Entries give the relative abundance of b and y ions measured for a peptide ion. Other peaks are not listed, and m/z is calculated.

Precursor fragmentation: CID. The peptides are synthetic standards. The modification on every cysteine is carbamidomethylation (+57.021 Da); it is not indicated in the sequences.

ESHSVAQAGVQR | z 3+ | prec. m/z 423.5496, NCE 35
BEGIN PEAKS
- 459.267 , 100 "y4"
- 405.691 , 73 "b8^2"
- 530.305 , 71 "y5"
- 402.246 , 50 "y3"
- 370.172 , 40 "b7^2"
- 414.738 , 40 "y8^2"
- 303.178 , 30 "y2"
- 265.656 , 21 "y5^2"
- 329.685 , 20 "y6^2"
- 547.765 , 17 "b11^2"
- 570.299 , 17 "y11^2"
- 483.736 , 16 "b10^2"
- 365.204 , 14 "y7^2"
- 526.783 , 11 "y10^2"
- 611.278 , 11 "b6"
- 175.119 , 9 "y1"
- 201.627 , 9 "y3^2"
- 540.241 , 9 "b5"
- 739.337 , 9 "b7"
- 230.137 , 7 "y4^2"
- 306.143 , 7 "b6^2"
- 441.173 , 7 "b4"
- 434.201 , 6 "b9^2"
- 354.141 , 4 "b3"
- 658.363 , 4 "y6"
- 221.090 , 3 "b4^2"
- 810.374 , 3 "b8"
- 217.082 , 1 "b2"
- 270.624 , 1 "b5^2"
- 458.254 , 1 "y9^2"
- 867.396 , 1 "b9"
END PEAKS

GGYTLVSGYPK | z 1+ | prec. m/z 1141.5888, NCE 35
BEGIN PEAKS
- 898.430 , 100 "b9"
- 650.351 , 58 "y6"
- 763.435 , 54 "y7"
- 551.282 , 42 "y5"
- 591.314 , 17 "b6"
- 407.229 , 15 "y3"
- 464.250 , 15 "y4"
- 735.367 , 15 "b8"
- 864.483 , 13 "y8"
- 995.483 , 8 "b10"
- 492.245 , 6 "b5"
- 678.346 , 6 "b7"
- 1027.546 , 6 "y9"
- 1084.567 , 6 "y10"
END PEAKS

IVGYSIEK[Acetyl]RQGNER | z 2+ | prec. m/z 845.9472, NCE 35
BEGIN PEAKS
- 465.249 , 100 "y7^2"
- 1516.775 , 83 "b13"
- 603.284 , 48 "y5"
- 739.871 , 45 "y12^2"
- 929.491 , 45 "y7"
- 1088.610 , 42 "b9"
- 475.226 , 36 "y4"
- 586.313 , 34 "y9^2"
- 789.405 , 22 "y13^2"
- 1216.668 , 22 "b10"
- 1387.733 , 19 "b12"
- 711.360 , 18 "y11^2"
- 629.829 , 11 "y10^2"
- 759.386 , 11 "y6"
- 1273.690 , 11 "b11"
- 529.771 , 10 "y8^2"
- 270.181 , 9 "b3"
- 762.403 , 9 "b7"
- 418.204 , 8 "y3"
- 520.277 , 7 "b5"
- 1058.534 , 6 "y8"
- 304.162 , 5 "y2"
- 1258.650 , 5 "y10"
- 433.245 , 4 "b4"
- 633.361 , 4 "b6"
- 694.370 , 4 "b12^2"
- 932.509 , 4 "b8"
- 466.758 , 3 "b8^2"
- 1478.735 , 3 "y12"
- 1171.618 , 2 "y9"
- 608.838 , 1 "b10^2"
END PEAKS

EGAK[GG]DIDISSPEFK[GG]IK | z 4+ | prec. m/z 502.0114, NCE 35
BEGIN PEAKS
- 639.340 , 100 "y10^2"
- 581.827 , 27 "y9^2"
- 525.285 , 23 "y8^2"
- 438.253 , 18 "y6^2"
- 426.563 , 8 "y10^3"
- 388.220 , 7 "y9^3"
- 481.769 , 7 "y7^2"
- 464.257 , 3 "y11^3"
- 649.403 , 3 "y4"
- 875.499 , 3 "y6"
- 260.197 , 2 "y2"
- 325.205 , 2 "y4^2"
- 350.526 , 2 "y8^3"
- 364.682 , 2 "b6^2"
- 422.196 , 2 "b7^2"
- 478.738 , 2 "b8^2"
- 695.882 , 2 "y11^2"
- 753.396 , 2 "y12^2"
- 606.991 , 1 "y14^3"
- 678.818 , 1 "b12^2"
END PEAKS

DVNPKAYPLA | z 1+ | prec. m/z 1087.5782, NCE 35
BEGIN PEAKS
- 788.394 , 100 "b7"
- 625.330 , 26 "b6"
- 759.440 , 24 "y7"
- 998.531 , 15 "b9"
- 972.551 , 13 "y9"
- 554.293 , 4 "b5"
- 873.483 , 4 "y8"
- 885.446 , 3 "b8"
- 662.387 , 1 "y6"
END PEAKS

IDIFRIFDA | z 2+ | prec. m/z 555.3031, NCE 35
BEGIN PEAKS
- 510.779 , 100 "b8^2"
- 905.524 , 53 "b7"
- 881.488 , 52 "y7"
- 768.404 , 42 "y6"
- 758.456 , 31 "b6"
- 441.248 , 24 "y7^2"
- 621.336 , 16 "y5"
- 645.372 , 16 "b5"
- 229.118 , 15 "b2"
- 996.515 , 12 "y8"
- 205.082 , 10 "y2"
- 342.202 , 9 "b3"
- 352.150 , 9 "y3"
- 465.234 , 9 "y4"
- 489.271 , 7 "b4"
- 453.266 , 6 "b7^2"
- 498.761 , 5 "y8^2"
- 1020.551 , 3 "b8"
END PEAKS